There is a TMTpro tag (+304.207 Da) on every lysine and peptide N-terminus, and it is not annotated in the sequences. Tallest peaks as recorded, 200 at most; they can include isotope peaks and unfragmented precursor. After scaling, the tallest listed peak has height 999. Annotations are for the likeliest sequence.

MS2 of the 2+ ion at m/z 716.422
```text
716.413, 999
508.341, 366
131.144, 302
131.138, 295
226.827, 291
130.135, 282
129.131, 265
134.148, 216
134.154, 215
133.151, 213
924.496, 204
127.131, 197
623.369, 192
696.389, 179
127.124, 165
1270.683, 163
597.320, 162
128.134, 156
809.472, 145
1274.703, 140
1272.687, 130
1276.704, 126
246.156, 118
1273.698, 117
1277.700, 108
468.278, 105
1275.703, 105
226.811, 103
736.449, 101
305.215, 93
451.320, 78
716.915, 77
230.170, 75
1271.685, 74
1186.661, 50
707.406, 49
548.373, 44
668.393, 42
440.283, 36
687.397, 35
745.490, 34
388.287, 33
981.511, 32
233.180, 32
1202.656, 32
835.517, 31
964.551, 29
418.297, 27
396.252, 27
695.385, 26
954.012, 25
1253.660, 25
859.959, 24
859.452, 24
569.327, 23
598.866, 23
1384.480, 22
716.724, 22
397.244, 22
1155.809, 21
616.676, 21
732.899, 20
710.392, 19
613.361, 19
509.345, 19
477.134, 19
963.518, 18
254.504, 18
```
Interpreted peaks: 127.124 reporter; 127.131 reporter; 128.134 reporter; 129.131 reporter; 130.135 reporter; 131.138 reporter; 131.144 reporter; 133.151 reporter; 134.148 reporter; 134.154 reporter; 305.215 intact tag; 440.283 a1; 451.320 y1; 468.278 b1; 508.341 y2; 509.345 y2+i; 569.327 a2; 597.320 b2; 623.369 y3; 668.393 a3; 696.389 b3; 736.449 y4; 809.472 b4; 835.517 y5; 924.496 b5; 963.518 b6-H2O; 981.511 b6
Proposed sequence: YEVLN(deam)GK
Confidence: confident
PTMs: deamidation on N5; Elemental formula: C53[13C]14H108N10[15N]4O19; Calculated mass: 1430.8266 Da; Bond coverage: 6 of 6; From protein: Uncharacterized protein (Bd3599, Q6MHF0); Observed mass: 1430.829 Da; Residues the ladder does not order: none

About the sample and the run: Enzyme used for proteolysis: trypsin. The mass spectrometer used for acquisition was Orbitrap Fusion Lumos.